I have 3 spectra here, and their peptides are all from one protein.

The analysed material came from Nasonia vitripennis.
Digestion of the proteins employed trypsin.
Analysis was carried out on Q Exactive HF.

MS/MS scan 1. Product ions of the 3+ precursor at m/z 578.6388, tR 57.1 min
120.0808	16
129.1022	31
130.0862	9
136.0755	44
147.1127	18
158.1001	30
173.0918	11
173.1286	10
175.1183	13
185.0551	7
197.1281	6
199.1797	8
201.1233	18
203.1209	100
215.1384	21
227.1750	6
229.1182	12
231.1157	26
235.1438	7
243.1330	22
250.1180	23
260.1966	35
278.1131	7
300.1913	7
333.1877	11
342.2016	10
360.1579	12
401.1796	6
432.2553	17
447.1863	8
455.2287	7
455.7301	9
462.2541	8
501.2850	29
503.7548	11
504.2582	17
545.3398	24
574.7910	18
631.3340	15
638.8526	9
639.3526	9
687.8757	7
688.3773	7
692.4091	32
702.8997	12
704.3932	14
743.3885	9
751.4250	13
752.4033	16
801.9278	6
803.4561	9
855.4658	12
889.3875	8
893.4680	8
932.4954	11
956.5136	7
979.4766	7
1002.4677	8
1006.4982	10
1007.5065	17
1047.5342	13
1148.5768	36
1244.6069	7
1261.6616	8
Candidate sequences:
- MVELITDEVNKSDLK 99%
Annotated peaks: y1-18 = 129.1022 | y1-17 = 130.0862 | y1 = 147.1127 | a2 = 203.1209 | b2 = 231.1157 | y2 = 260.1966 | VEL internal = 342.2016 | b3 = 360.1579 | b4-18 = 455.2287 | y4 = 462.2541 | y10^2 = 574.7910 | y11^2 = 631.3340 | y12^2 = 687.8757 | y12^2+i = 688.3773 | y6 = 704.3932 | y13-18^2 = 743.3885 | y13^2 = 752.4033 | y14^2 = 801.9278 | y7 = 803.4561 | y8 = 932.4954 | y9 = 1047.5342 | y10 = 1148.5768 | y11 = 1261.6616
Probably mixed in: EATYFIVASR, 2+, precursor 578.80. Ions: y1 = 175.1183 | y3 = 333.1877 | y4 = 432.2553 | y5 = 545.3398 | y6 = 692.4091 | y7 = 855.4658 | y8 = 956.5136

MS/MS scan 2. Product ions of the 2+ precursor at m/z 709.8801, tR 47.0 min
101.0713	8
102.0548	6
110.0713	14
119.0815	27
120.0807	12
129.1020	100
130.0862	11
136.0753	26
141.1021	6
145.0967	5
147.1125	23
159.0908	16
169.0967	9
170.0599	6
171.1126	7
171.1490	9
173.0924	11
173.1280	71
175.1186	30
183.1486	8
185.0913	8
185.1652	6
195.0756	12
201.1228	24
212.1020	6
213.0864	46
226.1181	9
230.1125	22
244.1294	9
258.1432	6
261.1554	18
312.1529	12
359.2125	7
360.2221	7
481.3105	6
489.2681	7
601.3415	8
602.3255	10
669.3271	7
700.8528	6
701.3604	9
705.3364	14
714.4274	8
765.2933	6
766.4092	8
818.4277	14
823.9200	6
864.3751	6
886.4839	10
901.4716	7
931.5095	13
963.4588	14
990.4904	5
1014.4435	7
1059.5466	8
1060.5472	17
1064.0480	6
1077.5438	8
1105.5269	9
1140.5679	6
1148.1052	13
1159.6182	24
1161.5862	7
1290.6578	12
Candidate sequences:
- KMVELITDEVNK 99%
Annotated peaks: E immonium = 102.0548 | y1-18 = 129.1020 | y1-17 = 130.0862 | y1 = 147.1125 | y2-17 = 244.1294 | y2 = 261.1554 | b3 = 359.2125 | y3 = 360.2221 | y4 = 489.2681 | b5 = 601.3415 | precursor-17^2 = 701.3604 | y6 = 705.3364 | b6 = 714.4274 | y7 = 818.4277 | y8 = 931.5095 | b9 = 1059.5466 | y9 = 1060.5472 | y10 = 1159.6182 | y11 = 1290.6578

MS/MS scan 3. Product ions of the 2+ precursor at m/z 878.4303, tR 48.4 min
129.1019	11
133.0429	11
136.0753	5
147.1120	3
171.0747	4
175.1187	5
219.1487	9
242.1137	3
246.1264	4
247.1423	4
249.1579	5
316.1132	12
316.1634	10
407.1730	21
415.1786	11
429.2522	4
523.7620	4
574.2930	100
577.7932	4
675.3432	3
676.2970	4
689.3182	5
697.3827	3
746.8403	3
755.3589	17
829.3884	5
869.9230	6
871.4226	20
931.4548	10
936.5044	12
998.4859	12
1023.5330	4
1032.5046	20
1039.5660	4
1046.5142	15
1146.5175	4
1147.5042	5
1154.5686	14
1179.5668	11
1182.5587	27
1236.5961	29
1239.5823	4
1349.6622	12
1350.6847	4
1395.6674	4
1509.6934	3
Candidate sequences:
- VFC(+57.02)IGFTNKDPQSSR 99%
Annotated peaks: C(cam) immonium = 133.0429 | y1 = 175.1187 | a2 = 219.1487 | b2 = 247.1423 | b3 = 407.1730 | y5 = 574.2930 | y12^2 = 675.3432 | y6 = 689.3182 | y13-17^2 = 746.8403 | y13^2 = 755.3589 | y8 = 931.4548 | y9 = 1032.5046 | a10 = 1154.5686 | y10 = 1179.5668 | b10 = 1182.5587 | y11 = 1236.5961 | y12 = 1349.6622 | y13 = 1509.6934

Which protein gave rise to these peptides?
Small ribosomal subunit protein eS1 (100115751, A0A7M7LJ09).

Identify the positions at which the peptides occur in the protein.
VFCIGFTNKDPQSSR (140-154), KMVELITDEVNK (170-181), MVELITDEVNKSDLK (171-185).

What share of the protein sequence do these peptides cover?
The protein has 267 residues and they cover 31 of them (12%).